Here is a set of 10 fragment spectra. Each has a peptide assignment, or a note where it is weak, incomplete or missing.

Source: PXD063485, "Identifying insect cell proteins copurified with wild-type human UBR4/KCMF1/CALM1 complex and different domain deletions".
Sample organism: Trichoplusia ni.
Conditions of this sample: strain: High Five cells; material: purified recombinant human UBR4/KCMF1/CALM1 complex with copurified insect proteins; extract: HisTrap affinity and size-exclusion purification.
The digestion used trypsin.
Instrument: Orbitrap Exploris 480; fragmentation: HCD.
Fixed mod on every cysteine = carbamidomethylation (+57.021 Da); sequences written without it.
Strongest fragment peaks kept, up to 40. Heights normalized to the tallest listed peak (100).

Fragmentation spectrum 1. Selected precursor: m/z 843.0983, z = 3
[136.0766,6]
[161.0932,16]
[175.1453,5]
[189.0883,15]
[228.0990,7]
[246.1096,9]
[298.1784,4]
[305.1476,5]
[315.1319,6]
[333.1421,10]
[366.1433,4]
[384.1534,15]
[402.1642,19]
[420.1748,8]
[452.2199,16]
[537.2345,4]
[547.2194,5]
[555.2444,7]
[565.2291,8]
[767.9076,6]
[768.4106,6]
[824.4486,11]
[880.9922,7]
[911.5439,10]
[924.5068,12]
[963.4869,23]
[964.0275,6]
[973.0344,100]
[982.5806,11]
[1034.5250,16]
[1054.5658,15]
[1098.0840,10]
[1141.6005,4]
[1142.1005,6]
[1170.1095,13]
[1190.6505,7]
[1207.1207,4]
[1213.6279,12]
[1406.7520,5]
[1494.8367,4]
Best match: no confident match

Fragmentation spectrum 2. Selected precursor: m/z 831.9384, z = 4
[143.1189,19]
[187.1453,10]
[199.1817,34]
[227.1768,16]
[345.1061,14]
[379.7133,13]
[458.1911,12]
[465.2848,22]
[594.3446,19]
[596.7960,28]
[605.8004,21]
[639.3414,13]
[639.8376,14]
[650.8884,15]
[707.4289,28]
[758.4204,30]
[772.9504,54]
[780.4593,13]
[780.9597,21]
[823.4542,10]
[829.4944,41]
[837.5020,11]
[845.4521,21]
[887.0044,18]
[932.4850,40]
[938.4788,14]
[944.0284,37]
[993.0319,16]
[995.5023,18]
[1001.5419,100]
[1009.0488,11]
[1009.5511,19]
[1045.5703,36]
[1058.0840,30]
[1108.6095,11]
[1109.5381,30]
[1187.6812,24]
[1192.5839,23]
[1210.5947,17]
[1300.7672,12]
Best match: no confident match

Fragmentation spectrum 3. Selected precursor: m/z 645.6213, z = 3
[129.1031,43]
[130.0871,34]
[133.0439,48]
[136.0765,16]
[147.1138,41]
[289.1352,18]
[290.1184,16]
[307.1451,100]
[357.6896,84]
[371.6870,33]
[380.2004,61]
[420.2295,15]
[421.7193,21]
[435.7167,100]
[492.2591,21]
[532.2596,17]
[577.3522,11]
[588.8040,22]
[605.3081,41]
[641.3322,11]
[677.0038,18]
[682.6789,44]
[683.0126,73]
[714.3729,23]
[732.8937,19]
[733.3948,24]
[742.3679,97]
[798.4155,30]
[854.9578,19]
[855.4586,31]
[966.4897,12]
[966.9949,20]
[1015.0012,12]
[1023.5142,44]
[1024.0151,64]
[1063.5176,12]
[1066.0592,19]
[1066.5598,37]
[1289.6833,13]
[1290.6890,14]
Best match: GHAYFTCDENYGVFVR, uncertain
Assignments:
m/z 577.3522: y5
m/z 492.2591: y8(2+)
m/z 133.0439: immonium C(cam)
m/z 136.0765: immonium Y

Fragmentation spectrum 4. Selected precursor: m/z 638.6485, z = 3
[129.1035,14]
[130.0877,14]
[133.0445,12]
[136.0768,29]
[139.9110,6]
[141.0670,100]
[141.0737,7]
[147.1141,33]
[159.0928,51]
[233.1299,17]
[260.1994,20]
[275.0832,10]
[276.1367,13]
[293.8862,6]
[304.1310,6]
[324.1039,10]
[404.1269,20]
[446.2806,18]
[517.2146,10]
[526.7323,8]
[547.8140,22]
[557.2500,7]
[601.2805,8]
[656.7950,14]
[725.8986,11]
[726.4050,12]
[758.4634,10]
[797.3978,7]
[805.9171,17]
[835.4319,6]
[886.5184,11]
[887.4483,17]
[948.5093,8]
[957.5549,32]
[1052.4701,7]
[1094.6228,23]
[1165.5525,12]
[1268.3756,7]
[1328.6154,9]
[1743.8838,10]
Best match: unknown

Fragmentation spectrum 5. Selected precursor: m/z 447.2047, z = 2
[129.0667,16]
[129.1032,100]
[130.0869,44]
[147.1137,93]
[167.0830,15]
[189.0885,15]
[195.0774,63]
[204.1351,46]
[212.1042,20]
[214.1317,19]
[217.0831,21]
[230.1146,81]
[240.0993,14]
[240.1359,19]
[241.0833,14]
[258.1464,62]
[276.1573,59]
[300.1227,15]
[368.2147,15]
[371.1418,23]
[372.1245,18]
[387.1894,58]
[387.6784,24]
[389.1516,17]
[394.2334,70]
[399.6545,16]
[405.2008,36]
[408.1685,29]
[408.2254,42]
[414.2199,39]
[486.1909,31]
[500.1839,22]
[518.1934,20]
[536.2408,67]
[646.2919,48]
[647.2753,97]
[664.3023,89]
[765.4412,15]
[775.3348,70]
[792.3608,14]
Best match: TQQMEEK, secure
Assignments:
m/z 147.1137: y1
m/z 276.1573: y2
m/z 405.2008: y3
m/z 536.2408: y4
m/z 664.3023: y5
m/z 792.3608: y6
m/z 230.1146: b2
m/z 129.1032: y1-H2O
m/z 130.0869: y1-NH3
m/z 258.1464: y2-H2O
m/z 387.1894: y3-H2O
m/z 646.2919: y5-H2O
m/z 647.2753: y5-NH3
m/z 775.3348: y6-NH3
m/z 387.6784: y6-H2O(2+)
m/z 212.1042: b2-H2O
m/z 371.1418: int(QME-H2O)
m/z 389.1516: int(QME)
m/z 518.1934: int(QMEE)

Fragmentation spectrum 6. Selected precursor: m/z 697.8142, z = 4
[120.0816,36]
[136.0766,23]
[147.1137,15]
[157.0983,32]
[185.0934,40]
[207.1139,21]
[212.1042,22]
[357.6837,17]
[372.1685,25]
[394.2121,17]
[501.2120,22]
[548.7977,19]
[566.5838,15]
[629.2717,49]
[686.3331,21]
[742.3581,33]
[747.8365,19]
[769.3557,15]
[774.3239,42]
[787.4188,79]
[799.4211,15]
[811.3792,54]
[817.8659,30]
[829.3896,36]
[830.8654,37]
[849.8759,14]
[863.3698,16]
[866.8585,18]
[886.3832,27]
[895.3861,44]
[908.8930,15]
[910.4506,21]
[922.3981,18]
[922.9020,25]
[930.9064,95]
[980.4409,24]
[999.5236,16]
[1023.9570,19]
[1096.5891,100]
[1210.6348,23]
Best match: unidentified

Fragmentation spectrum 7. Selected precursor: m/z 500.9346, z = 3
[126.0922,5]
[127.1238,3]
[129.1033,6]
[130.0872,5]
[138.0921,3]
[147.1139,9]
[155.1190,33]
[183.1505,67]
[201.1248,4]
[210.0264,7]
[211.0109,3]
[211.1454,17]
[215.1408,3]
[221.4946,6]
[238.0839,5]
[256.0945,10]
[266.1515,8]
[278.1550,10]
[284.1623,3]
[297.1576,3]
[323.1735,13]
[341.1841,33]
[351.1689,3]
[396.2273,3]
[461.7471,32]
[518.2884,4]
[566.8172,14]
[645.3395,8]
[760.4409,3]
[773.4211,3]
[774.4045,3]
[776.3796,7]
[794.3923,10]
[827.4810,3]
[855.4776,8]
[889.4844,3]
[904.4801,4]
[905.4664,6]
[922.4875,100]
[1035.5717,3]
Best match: no reliable match

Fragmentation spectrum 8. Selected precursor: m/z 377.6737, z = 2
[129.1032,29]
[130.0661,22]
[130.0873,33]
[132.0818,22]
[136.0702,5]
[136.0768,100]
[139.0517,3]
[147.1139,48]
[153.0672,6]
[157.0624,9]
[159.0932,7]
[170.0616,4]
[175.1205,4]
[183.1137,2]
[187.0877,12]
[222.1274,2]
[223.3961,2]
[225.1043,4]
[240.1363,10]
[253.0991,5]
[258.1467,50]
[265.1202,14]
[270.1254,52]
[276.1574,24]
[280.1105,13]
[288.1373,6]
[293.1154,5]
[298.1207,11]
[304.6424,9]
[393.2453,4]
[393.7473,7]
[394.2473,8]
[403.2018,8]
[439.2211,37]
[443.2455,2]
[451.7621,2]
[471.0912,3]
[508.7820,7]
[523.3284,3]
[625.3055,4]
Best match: unknown

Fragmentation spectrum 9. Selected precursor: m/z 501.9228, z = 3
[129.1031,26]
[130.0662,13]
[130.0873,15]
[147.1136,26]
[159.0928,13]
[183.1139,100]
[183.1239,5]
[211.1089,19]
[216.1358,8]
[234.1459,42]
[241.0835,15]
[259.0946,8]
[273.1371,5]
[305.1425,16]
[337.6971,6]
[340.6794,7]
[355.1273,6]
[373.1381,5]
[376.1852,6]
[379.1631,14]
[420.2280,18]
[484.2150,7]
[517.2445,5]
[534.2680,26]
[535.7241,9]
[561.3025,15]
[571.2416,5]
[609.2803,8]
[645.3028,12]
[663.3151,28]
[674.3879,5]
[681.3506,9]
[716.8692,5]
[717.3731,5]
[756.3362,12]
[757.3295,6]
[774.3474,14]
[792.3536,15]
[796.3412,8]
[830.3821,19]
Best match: AATREWDLGKNDK, secure
Assignments:
m/z 147.1136: y1
m/z 376.1852: y3
m/z 561.3025: y5
m/z 674.3879: y6
m/z 337.6971: y6(2+)
m/z 681.3506: y11(2+)
m/z 716.8692: y12(2+)
m/z 830.3821: b7
m/z 129.1031: y1-H2O
m/z 130.0873: y1-NH3
m/z 216.1358: a3
m/z 159.0928: immonium W
m/z 717.3731: y12(2+) 13C

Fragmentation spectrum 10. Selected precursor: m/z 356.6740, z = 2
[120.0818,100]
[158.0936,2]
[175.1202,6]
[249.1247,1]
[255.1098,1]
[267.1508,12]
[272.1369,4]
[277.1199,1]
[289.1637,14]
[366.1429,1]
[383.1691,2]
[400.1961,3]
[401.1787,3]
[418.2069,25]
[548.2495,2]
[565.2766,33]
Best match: not identified